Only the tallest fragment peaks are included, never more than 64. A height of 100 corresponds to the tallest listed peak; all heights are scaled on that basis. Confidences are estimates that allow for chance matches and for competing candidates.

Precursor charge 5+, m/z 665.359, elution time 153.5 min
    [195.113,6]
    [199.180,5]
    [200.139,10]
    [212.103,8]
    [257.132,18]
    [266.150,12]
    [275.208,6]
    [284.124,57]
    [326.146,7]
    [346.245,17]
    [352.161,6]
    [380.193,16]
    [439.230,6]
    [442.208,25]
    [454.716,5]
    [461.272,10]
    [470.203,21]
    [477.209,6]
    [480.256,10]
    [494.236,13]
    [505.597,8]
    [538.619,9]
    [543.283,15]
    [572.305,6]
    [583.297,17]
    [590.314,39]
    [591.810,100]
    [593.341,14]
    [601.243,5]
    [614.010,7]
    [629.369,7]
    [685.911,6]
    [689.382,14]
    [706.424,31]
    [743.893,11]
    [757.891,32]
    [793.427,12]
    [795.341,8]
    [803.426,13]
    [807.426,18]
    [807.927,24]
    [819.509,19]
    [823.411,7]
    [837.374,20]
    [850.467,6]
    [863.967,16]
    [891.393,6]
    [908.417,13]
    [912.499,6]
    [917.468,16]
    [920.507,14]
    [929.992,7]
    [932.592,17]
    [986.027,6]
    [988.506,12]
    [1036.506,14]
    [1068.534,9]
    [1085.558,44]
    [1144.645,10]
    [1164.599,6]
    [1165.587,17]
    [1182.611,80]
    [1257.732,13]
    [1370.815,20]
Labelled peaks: {"275.208": "y2 +KK", "346.245": "y3 +A", "461.272": "y4 +D", "590.314": "y5 +E", "689.382": "y6 +V", "803.426": "y7 +N", "917.468": "y8 +N", "988.506": "y9 +A", "1085.558": "y10 +P", "543.283": "y10++", "1182.611": "y11 +P", "591.810": "y11++", "572.305": "y5-H2O", "1068.534": "y10-NH3", "1164.599": "y11-H2O", "1165.587": "y11-NH3", "583.297": "y11-NH3++", "195.113": "int PP", "200.139": "int AK", "212.103": "int PN", "266.150": "int PPA", "284.124": "int PAD", "326.146": "int PNN", "352.161": "int DHV", "380.193": "int PPAN", "439.230": "int PNNL", "470.203": "int PADW", "480.256": "int KDHV", "494.236": "int PPANN"}
Sequences that fit: {"VAMPADWPNNLLIKDHVIIPPANNVEDAKK": 0.90}
Elemental formula: C150H240N40O43S
Theoretical neutral mass: 3321.7544 Da
Bonds covered: 10 of 29
Protein match: Peroxiredoxin (CT1747, Q8KBN8)
Precursor neutral mass: 3321.759 Da

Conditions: Origin (species): Chlorobaculum tepidum TLS. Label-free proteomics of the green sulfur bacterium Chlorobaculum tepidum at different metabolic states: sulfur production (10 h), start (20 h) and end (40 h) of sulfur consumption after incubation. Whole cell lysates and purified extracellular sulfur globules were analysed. Recorded for this sample: material: whole cell lysate; time: 40 hours post incubation. Protein cleavage by trypsin. The spectra were recorded with HCD fragmentation.